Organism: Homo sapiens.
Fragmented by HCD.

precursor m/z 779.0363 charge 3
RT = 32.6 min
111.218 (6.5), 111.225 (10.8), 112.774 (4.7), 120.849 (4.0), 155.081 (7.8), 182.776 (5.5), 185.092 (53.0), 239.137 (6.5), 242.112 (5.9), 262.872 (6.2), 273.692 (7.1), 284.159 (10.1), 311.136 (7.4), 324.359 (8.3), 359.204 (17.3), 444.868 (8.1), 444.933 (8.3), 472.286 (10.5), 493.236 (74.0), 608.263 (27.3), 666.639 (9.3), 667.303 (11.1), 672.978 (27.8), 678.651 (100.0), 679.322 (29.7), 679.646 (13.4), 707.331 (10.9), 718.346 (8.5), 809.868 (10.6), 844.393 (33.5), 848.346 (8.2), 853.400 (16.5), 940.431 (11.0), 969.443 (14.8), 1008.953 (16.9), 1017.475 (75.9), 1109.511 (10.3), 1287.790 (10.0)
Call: TTVPGSSSGPLQNHQHVDSSSGR (high, 90%)
Molecular formula: C94H151N33O37
Error: -3.3 ppm
Ions assigned:
493.24,y5
608.26,y6
707.33,y7
844.39,y8
1109.51,y10
853.40,y16(2+)
940.43,y18(2+)
1017.48,y20(2+)
678.65,y20(3+)
1008.95,b20(2+)
667.30,y12-H2O(2+)
185.09,b2-H2O
284.16,b3-H2O
155.08,internal PG
242.11,internal PGS